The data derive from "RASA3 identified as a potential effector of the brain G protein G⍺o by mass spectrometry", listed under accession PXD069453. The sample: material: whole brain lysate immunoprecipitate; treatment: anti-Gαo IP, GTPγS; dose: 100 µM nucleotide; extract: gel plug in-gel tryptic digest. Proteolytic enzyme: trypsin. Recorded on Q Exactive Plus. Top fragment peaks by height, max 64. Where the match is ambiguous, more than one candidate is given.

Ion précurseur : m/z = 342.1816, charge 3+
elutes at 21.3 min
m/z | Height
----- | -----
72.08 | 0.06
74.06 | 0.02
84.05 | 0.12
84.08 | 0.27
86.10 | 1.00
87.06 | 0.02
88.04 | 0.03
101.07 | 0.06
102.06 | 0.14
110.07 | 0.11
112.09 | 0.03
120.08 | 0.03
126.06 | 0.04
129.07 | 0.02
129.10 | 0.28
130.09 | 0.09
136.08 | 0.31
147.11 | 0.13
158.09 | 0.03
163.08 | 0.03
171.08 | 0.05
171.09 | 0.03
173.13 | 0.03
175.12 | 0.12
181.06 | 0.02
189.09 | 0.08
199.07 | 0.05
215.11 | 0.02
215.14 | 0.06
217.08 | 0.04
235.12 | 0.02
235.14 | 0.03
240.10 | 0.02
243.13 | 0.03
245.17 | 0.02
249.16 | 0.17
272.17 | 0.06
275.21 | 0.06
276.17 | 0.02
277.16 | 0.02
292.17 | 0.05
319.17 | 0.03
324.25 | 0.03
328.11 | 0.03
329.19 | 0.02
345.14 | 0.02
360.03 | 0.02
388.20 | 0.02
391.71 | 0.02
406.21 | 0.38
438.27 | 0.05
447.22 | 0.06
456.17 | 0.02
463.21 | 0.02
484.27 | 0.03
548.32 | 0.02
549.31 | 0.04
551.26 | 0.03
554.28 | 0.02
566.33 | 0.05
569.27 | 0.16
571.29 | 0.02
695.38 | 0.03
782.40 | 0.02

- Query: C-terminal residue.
  Lysine (K).

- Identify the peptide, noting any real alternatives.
  1) IESEQYKK (near certain, 99%)

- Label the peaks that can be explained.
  {"immonium L/I": 86.10, "immonium Y": 136.08, "y_1-H2O": 129.10, "immonium K-NH3": 84.08, "immonium E": 102.06, "y_1": 147.11, "immonium E-H2O": 84.05, "y_1-NH3": 130.09, "internal ES-CO": 189.09, "immonium Q": 101.07, "a_2": 215.14, "y_7-H2O²⁺": 447.22, "y_2": 275.21, "internal ES-H2O": 199.07, "y_3": 438.27, "y_4": 566.33, "internal YK": 292.17, "y_4-NH3": 549.31, "internal ES": 217.08, "b_2": 243.13, "y_5": 695.38, "internal SEQ": 345.14, "y_1²⁺": 74.06, "y_6": 782.40, "y_4-H2O": 548.32, "y_6²⁺": 391.71}

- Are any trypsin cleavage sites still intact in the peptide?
  The number of missed sites is 1: after K7.

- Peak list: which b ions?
  b2.

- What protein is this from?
  Arf-GAP with GTPase, ANK repeat and PH domain-containing protein 2 (Agap2, Q3UHD9), residues 431 to 438.